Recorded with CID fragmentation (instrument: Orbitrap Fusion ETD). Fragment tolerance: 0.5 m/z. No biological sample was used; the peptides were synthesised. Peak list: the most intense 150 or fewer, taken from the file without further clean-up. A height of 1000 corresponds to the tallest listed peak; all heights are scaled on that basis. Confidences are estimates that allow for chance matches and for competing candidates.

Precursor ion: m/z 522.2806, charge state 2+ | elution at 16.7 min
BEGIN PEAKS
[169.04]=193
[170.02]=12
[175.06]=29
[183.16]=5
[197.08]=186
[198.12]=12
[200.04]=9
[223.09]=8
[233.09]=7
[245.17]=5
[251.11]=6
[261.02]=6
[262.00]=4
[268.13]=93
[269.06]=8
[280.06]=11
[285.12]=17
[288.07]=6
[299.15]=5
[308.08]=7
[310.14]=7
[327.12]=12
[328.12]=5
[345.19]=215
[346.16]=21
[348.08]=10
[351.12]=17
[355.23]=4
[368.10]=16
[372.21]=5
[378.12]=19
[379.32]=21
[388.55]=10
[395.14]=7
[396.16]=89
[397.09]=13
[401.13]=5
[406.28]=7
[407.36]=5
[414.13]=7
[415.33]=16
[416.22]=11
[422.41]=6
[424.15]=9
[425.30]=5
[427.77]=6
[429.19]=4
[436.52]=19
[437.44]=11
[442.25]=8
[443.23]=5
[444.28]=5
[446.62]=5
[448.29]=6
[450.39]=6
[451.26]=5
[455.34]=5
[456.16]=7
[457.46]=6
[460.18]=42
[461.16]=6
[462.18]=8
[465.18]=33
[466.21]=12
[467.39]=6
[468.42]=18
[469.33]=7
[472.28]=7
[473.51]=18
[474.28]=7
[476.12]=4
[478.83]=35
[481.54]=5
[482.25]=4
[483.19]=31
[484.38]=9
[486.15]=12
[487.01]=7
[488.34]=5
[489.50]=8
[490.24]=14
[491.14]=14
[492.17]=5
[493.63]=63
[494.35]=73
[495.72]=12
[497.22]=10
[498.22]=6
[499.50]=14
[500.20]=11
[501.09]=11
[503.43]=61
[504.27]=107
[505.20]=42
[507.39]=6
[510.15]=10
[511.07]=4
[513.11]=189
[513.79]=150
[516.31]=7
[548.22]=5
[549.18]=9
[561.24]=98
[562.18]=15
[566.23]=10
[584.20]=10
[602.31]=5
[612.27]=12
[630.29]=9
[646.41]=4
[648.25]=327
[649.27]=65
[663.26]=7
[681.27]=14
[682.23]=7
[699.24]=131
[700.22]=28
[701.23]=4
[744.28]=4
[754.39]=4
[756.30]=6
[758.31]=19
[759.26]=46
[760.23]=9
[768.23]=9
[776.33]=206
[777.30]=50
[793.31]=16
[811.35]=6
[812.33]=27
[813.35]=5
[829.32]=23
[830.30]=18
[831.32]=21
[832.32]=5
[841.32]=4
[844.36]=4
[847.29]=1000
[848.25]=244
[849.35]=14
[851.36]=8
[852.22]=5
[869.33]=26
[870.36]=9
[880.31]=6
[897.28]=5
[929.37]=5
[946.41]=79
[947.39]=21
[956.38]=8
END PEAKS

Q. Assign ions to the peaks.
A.
- 169.04: a2
- 175.06: y1
- 197.08: b2
- 268.13: b3
- 345.19: y3
- 396.16: b4
- 397.09: b4 iso1
- 460.18: y4
- 461.16: y4 iso1
- 465.18: b5-H2O
- 483.19: b5
- 484.38: b5 iso1
- 513.11: prec-H2O++
- 561.24: y5
- 562.18: y5 iso1
- 648.25: y6
- 649.27: y6 iso1
- 699.24: b7
- 700.22: b7 iso1
- 759.26: y7-NH3
- 760.23: y7-NH3 iso1
- 776.33: y7
- 777.30: y7 iso1
- 829.32: y8-H2O
- 847.29: y8
- 848.25: y8 iso1
- 869.33: b9
- 870.36: b9 iso1
- 946.41: y9
- 947.39: y9 iso1

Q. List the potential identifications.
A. PVAQSTDGIR
Estimated confidence: strong, 90%